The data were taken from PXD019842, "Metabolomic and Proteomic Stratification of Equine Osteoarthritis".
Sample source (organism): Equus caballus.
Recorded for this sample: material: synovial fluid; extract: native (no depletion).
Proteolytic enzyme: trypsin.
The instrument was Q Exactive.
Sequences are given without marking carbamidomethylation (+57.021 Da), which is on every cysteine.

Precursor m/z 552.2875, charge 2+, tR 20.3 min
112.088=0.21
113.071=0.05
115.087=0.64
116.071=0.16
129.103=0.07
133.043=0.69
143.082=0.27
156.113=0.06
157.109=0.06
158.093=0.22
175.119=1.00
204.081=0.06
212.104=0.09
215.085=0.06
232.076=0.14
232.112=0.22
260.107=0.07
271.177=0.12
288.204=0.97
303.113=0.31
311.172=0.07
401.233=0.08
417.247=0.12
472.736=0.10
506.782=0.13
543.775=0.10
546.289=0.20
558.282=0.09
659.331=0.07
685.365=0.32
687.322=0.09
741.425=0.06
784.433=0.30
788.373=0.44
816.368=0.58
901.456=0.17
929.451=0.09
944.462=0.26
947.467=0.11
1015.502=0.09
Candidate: AACVREELR - very strong
Elemental formula: C44H78N16O15S | Calculated monoisotopic mass: 1102.5553 Da | Precursor error: +4.6 ppm | Matched intensity: 90% | Backbone bonds with an ion: 6 of 8 | Observed mass: 1102.560 Da | Stretches of unproven order: V4-R5
Marked peaks: 112.09 = Imm-R-NH3, 115.09 = a2, 133.04 = Imm-C(cam), 143.08 = b2, 157.11 = y1-H2O, 158.09 = y1-NH3, 175.12 = y1, 204.08 = internal AC-CO, 232.08 = internal AC, 232.11 = internal CV-CO, 260.11 = internal CV, 271.18 = y2-NH3, 288.20 = y2, 303.11 = b3, 401.23 = y6²⁺, 417.25 = y3, 472.74 = y7-NH3²⁺, 543.78 = precursor-NH3²⁺, 546.29 = y4, 558.28 = b5, 659.33 = a6, 685.37 = y5-NH3, 687.32 = b6, 784.43 = y6-NH3, 788.37 = a7, 816.37 = b7, 901.46 = a8, 929.45 = b8, 944.46 = y7-NH3, 1015.50 = y8-NH3